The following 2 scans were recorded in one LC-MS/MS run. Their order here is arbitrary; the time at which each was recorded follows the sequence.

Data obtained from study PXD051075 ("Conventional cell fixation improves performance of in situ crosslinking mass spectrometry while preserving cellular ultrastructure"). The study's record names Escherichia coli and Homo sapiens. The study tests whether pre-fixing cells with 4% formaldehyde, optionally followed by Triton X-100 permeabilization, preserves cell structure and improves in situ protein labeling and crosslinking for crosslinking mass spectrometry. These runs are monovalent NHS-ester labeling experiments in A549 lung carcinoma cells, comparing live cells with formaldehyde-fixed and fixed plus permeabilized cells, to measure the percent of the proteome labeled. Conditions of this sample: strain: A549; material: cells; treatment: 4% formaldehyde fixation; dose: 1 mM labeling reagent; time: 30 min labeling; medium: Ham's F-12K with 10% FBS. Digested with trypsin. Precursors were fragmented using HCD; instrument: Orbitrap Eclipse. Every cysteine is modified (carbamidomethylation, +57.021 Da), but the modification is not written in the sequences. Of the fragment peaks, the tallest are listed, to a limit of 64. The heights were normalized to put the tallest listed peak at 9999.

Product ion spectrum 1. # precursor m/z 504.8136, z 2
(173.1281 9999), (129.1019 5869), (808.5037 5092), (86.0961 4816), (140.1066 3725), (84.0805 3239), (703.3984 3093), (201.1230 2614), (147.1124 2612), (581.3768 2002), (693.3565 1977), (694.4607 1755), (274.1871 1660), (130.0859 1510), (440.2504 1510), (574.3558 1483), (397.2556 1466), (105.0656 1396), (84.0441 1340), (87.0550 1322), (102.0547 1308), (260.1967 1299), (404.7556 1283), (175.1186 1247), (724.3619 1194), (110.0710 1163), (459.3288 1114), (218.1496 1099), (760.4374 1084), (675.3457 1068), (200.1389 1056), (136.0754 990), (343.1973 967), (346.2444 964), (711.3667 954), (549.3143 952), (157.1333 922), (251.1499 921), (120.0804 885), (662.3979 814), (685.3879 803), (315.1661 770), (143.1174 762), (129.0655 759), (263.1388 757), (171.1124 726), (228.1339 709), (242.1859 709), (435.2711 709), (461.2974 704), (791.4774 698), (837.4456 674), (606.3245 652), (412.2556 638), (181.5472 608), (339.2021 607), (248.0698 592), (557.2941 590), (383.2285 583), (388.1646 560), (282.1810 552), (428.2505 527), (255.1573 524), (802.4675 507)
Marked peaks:
147.1124 → y1 +K
260.1967 → y2 +I
397.2556 → y3 +H
581.3768 → y4 +K[Propionyl]
694.4607 → y5 +L
808.5037 → y6 +N
404.7556 → y6^2
461.2974 → y7^2 +L
201.1230 → b2 +SL
315.1661 → b3 +N
428.2505 → b4 +L
129.1019 → y1-18
130.0859 → y1-17
242.1859 → y2-18
791.4774 → y6-17
173.1281 → a2
200.1389 → internal-LN-28
228.1339 → internal-LN
251.1499 → internal-HI
412.2556 → internal-NLK[Propionyl]
435.2711 → internal-LK[Propionyl]H
549.3143 → internal-NLK[Propionyl]H
84.0805 → K-17 immonium
86.0961 → L/I immonium
87.0550 → N immonium
110.0710 → H immonium
First choice: SLNLK[Propionyl]HIK
Probability correct: 90%
Eluted at 49.9 min

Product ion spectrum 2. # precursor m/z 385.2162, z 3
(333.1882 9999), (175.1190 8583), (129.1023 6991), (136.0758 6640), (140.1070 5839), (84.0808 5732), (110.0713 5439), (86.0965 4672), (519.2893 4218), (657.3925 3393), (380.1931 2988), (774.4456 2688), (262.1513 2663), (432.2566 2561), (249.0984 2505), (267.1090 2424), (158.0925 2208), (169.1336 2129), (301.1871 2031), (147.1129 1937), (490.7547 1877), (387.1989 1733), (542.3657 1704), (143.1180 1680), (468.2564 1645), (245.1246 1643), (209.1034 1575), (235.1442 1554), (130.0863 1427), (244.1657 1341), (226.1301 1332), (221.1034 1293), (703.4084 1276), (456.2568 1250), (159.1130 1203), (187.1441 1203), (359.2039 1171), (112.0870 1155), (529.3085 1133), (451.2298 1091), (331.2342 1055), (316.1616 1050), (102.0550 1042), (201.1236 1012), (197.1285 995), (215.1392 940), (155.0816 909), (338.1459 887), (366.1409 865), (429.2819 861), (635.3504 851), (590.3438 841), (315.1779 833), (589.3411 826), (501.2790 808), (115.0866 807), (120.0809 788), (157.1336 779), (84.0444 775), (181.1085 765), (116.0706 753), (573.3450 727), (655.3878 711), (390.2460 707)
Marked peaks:
175.1190 → y1 +R
262.1513 → y2 +S
333.1882 → y3 +A
432.2566 → y4 +V
519.2893 → y5 +S
703.4084 → y6 +K[Propionyl]
774.4456 → y7 +A
456.2568 → y8^2 +H
380.1931 → b3 +LEH
451.2298 → b4 +A
635.3504 → b5 +K[Propionyl]
158.0925 → y1-17
245.1246 → y2-17
315.1779 → y3-18
316.1616 → y3-17
501.2790 → y5-18
215.1392 → a2
181.1085 → internal-HA-28
209.1034 → internal-HA
249.0984 → internal-EH-18
267.1090 → internal-EH
338.1459 → internal-EHA
84.0444 → E-18 immonium
86.0965 → L/I immonium
102.0550 → E immonium
110.0713 → H immonium
112.0870 → R-17 immonium
First choice: LEHAK[Propionyl]SVASR
Probability correct: 90%
Eluted at 20.3 min